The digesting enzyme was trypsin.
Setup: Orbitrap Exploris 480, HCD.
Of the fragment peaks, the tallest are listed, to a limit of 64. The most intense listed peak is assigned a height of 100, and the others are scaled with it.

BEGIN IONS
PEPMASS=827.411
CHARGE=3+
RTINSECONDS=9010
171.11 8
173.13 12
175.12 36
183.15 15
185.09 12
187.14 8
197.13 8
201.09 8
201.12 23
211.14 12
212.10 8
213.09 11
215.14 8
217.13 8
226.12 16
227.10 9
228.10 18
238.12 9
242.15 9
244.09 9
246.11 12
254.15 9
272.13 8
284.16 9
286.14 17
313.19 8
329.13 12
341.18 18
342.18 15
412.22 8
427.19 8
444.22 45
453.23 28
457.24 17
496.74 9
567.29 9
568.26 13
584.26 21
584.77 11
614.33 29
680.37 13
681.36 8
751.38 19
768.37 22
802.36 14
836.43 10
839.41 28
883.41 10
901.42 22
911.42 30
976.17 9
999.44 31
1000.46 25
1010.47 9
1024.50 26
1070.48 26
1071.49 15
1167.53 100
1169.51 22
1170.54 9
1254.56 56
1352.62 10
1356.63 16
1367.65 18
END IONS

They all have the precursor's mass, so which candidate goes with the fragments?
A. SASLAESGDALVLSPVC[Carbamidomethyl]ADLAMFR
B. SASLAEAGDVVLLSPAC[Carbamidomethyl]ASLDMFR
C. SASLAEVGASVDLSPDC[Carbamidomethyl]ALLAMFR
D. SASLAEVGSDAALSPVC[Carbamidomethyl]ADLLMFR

Answer: B, SASLAEAGDVVLLSPAC[Carbamidomethyl]ASLDMFR. Matching the b and y ions to the spectrum gives 3 for A, 14 for B, 3 for C and 3 for D.

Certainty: 99%
Peak annotations:
1167.53  y10
1254.56  y11
175.12  y1
999.44  y8
453.23  y3
839.41  y7
1070.48  y9
201.12  int(SL)
768.37  y6
901.42  b10
584.26  y10^2
228.10  b3-18
341.18  b4-18
1367.65  y12
802.36  b9
568.26  y4
173.13  int(SL-28)
185.09  int(SP)
246.11  b3
883.41  b10-18
244.09  int(AGD)
272.13  int(AEA)
201.09  int(AE)
412.22  b5-18